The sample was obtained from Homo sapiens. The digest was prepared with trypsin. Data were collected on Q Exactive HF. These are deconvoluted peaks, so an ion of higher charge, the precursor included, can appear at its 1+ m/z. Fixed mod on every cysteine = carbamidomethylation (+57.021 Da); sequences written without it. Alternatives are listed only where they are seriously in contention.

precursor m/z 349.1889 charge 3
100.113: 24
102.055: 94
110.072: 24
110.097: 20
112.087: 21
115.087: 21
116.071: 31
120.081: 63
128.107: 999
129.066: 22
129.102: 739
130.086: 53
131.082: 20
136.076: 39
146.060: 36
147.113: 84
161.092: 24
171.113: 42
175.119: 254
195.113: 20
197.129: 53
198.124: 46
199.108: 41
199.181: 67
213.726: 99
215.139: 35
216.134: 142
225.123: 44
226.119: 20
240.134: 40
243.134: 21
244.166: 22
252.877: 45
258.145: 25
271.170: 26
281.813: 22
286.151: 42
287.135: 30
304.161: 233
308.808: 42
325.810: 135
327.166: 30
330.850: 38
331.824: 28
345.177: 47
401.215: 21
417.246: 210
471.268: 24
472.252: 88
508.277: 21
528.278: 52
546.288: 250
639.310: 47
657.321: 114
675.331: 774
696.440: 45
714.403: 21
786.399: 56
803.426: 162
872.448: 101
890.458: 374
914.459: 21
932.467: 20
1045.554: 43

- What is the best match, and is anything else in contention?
  LEKEELER
Confidence: secure, 99%
Other possibilities: none close

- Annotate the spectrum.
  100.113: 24 n/a
102.055: 94 imm E
110.072: 24 n/a
110.097: 20 n/a
112.087: 21 imm R-17
115.087: 21 n/a
116.071: 31 n/a
120.081: 63 n/a
128.107: 999 n/a
129.066: 22 n/a
129.102: 739 n/a
130.086: 53 n/a
131.082: 20 n/a
136.076: 39 n/a
146.060: 36 n/a
147.113: 84 n/a
161.092: 24 n/a
171.113: 42 n/a
175.119: 254 y1
195.113: 20 n/a
197.129: 53 n/a
198.124: 46 n/a
199.108: 41 n/a
199.181: 67 n/a
213.726: 99 n/a
215.139: 35 a2
216.134: 142 n/a
225.123: 44 b2-18
226.119: 20 n/a
240.134: 40 n/a
243.134: 21 b2
244.166: 22 n/a
252.877: 45 n/a
258.145: 25 n/a
271.170: 26 n/a
281.813: 22 n/a
286.151: 42 y2-18
287.135: 30 y2-17
304.161: 233 y2
308.808: 42 n/a
325.810: 135 n/a
327.166: 30 n/a
330.850: 38 n/a
331.824: 28 n/a
345.177: 47 n/a
401.215: 21 n/a
417.246: 210 y3
471.268: 24 n/a
472.252: 88 n/a
508.277: 21 n/a
528.278: 52 y4-18
546.288: 250 y4
639.310: 47 n/a
657.321: 114 y5-18
675.331: 774 y5
696.440: 45 n/a
714.403: 21 n/a
786.399: 56 y6-17
803.426: 162 y6
872.448: 101 n/a
890.458: 374 n/a
914.459: 21 y7-18
932.467: 20 y7
1045.554: 43 prec

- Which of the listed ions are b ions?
  b2.